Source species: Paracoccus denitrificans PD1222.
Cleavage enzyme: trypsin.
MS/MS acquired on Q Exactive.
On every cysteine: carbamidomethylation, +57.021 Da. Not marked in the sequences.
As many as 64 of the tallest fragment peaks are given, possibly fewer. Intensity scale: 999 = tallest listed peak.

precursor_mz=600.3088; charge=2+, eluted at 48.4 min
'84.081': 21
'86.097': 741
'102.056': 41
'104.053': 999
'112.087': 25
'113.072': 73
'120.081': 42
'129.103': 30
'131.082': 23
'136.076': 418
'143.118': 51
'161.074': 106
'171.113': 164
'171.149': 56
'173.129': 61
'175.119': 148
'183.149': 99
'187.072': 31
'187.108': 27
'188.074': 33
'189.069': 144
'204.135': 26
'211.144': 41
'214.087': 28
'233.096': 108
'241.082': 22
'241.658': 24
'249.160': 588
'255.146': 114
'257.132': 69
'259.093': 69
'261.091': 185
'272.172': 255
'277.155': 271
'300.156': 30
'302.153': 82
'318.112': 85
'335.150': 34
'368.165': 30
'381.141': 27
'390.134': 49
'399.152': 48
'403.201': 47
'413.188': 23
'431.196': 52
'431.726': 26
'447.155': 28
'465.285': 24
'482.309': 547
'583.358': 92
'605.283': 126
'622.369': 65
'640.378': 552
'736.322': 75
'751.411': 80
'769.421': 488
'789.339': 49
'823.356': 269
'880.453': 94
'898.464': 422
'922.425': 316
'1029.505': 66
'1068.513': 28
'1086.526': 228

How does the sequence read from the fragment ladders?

The neutral mass of the precursor (m/z 600.3088, 2+) is 1198.603 Da.

y series, read from the C-terminus, beginning at water plus a proton (19.018):
y1 175.119: +156.101 = R
y2 272.172: +97.053 = P
y4 482.309: +210.137 = possibly L/I + P (order not shown)
y5 583.358: +101.049 = T
y6 640.378: +57.020 = G
y7 769.421: +129.043 = E
y8 898.464: +129.043 = E
y9 1029.505: +131.041 = M
y10 1086.526: +57.021 = G
Mass difference, last y ion to MH+: 113.08 = L/I

The b series is read from the N-terminus and starts from a proton (1.007):
b2 171.113: +170.106 = possibly A + V, or G + L/I (order not shown)
b3 302.153: +131.040 = M
b4 431.196: +129.043 = E

Reading, N- to C-terminus: LGMEEGT[210.137 Da]PR (unresolved stretches are given as masses). Read L as L or I.

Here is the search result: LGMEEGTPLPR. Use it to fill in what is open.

- PL: calculated 210.137, observed 210.137
The whole peptide comes to 1198.602 Da, against 1198.603 measured.

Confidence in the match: 99%
Fragment ions: 86.10 [L/I immonium] | 102.06 [E immonium] | 104.05 [M immonium] | 112.09 [R-NH3 immonium] | 143.12 [a2] | 161.07 [internal GM-CO] | 171.11 [b2] | 175.12 [y1] | 183.15 [internal PL-CO] | 187.07 [internal EG] | 189.07 [internal GM] | 211.14 [internal PL] | 233.10 [internal ME-CO] | 241.08 [internal EE-H2O] | 255.15 [y2-NH3] | 259.09 [internal EE] | 261.09 [internal ME] | 272.17 [y2] | 302.15 [b3] | 318.11 [internal GME] | 390.13 [internal MEE] | 403.20 [a4] | 413.19 [b4-H2O] | 431.20 [b4] | 447.16 [internal GMEE] | 465.29 [y4-NH3] | 482.31 [y4] | 583.36 [y5] | 622.37 [y6-H2O] | 640.38 [y6] | 751.41 [y7-H2O] | 769.42 [y7] | 880.45 [y8-H2O] | 898.46 [y8] | 1029.51 [y9] | 1068.51 [y10-H2O] | 1086.53 [y10]